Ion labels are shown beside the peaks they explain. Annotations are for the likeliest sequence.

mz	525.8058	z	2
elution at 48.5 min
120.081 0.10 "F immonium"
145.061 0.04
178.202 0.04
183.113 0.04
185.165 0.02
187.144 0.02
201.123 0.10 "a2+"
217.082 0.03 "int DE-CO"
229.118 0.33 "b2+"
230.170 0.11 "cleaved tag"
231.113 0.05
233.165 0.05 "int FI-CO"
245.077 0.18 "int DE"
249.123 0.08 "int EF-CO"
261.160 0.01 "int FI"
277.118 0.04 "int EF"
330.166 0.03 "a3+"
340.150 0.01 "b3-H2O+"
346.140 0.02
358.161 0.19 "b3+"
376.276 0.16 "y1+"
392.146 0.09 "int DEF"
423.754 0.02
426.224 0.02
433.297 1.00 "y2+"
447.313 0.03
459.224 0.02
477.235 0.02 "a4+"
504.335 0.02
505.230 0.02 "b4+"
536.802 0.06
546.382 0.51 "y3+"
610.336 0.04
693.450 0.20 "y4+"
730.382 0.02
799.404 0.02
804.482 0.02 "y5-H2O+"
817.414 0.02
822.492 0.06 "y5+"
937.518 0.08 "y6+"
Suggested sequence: IDEFIGK(+229.16)
Probability correct: 99%
PTMs: a TMT 6/10/11-plex tag on K7; Chemical formula: C46[13C]4H80N9[15N]O14; Calculated monoisotopic mass: 1049.5960 Da; Error: +1.0 ppm; Backbone bonds with an ion: 6 of 6; Protein: Zinc finger protein ZPR1 (Zpr1, Q62384); Position in protein: 175-181; Residues the ladder does not order: none

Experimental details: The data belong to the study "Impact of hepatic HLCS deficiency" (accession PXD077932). The sample is from Mus musculus. Recorded for this sample: run type: fraction series; material: liver; genotype: Hlcs floxed; time: 24 h fasted; tmt mix: eGFP-injected control and iCre-injected Hlcs liver knockout; fraction: 18. Protease: trypsin. Fragment spectra were generated by HCD and measured on Orbitrap Fusion Lumos.